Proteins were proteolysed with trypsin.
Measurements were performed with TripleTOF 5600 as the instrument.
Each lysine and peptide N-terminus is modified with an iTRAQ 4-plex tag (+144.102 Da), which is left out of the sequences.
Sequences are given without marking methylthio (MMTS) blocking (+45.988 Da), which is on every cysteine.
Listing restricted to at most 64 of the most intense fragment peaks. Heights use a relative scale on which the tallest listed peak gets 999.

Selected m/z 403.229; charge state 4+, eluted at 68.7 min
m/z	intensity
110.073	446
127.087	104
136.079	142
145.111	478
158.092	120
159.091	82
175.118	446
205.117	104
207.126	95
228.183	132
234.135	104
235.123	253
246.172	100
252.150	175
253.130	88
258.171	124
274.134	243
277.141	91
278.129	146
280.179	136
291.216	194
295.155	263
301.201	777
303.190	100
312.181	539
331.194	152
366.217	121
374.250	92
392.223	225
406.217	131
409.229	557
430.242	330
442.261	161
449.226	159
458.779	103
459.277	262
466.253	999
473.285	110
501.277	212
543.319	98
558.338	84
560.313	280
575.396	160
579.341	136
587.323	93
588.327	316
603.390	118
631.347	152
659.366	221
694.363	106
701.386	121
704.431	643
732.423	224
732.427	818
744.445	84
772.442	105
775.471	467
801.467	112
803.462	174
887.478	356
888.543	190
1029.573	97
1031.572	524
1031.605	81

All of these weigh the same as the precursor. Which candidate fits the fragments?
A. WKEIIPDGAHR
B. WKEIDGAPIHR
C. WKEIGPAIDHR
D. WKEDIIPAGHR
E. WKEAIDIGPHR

E fits best. The b and y ion matches total 5 for A, 5 for B, 5 for C, 5 for D and 13 for E.

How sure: 99%
Marked peaks: {"175.12": "y1", "312.18": "y2", "409.23": "y3", "205.12": "y3²⁺", "466.25": "y4", "579.34": "y5", "694.36": "y6", "331.19": "b1", "603.39": "b2", "732.43": "b3", "803.46": "b4", "458.78": "b5²⁺", "1031.57": "b6", "158.09": "y1-NH3", "295.16": "y2-NH3", "449.23": "y4-NH3", "303.19": "a1", "575.40": "a2", "704.43": "a3", "775.47": "a4", "473.29": "internal KEA", "110.07": "imm(H)", "159.09": "imm(W)", "145.11": "tag ion"}